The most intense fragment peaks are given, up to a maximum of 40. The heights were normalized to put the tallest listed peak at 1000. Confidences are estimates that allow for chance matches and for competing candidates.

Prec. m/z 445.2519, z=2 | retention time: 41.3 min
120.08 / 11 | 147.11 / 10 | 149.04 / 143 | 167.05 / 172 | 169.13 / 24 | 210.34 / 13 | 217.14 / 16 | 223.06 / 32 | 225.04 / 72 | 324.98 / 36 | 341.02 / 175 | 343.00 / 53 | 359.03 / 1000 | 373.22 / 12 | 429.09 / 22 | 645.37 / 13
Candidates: {"LMAAWLGK": 0.55, "something else": 0.45}
Observed mass: 888.489 Da
Matched peaks: 147.11 (y1), 645.37 (y6), 217.14 (a2)

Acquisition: Digestion: trypsin. Instrument of acquisition: Q Exactive HF.